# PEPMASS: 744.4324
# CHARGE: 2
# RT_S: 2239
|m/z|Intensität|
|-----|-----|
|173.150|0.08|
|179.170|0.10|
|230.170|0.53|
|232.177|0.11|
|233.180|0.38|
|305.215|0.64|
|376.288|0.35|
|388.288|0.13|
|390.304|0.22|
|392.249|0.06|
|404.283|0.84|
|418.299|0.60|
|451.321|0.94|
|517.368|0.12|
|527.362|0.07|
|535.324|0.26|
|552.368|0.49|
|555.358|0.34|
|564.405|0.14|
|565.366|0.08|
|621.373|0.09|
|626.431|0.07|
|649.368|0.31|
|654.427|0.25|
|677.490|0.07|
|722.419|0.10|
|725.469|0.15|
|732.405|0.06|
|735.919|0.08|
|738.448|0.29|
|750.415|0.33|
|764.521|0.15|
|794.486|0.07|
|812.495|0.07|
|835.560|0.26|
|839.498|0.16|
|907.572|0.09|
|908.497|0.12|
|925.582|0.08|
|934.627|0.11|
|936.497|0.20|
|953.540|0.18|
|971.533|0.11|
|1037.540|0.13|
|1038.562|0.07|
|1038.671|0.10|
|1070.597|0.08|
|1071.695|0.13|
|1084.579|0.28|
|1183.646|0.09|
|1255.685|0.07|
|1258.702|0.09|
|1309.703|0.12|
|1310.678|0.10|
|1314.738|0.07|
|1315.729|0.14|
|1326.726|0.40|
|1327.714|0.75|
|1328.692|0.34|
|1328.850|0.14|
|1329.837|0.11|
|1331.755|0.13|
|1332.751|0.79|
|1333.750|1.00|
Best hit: [TMTpro]-VMNTWTK[TMTpro]
Match confidence: 99%
Modified residues: a TMTpro tag on the N-terminus and a TMTpro tag on K7
Precursor error: +2.6 ppm
Share of listed intensity explained: 39%
Bond coverage: 6 of 6
Protein: Puromycin-sensitive aminopeptidase (NPEPPS, P55786)
Organism: Homo sapiens
Order not shown by the fragments: none
Marked peaks:
451.321	y1
404.283	b1
305.215	tag ion
552.368	y2
376.288	a1
750.415	b4
649.368	b3
738.448	y3
1084.579	y6
535.324	b2
936.497	b5
953.540	y5
839.498	y4
1037.540	b6
908.497	a5
722.419	a4
621.373	a3
735.919	p-NH3++
732.405	b4-H2O

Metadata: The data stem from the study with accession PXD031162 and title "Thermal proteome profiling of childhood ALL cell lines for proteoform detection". The specimen is from Homo sapiens. The sample: material: cells; health: childhood B cell precursor acute lymphoblastic leukemia; extract: soluble protein after heat treatment; fraction: 56. The proteins were cleaved with trypsin. Instrument: Q Exactive HF (fragmentation by HCD).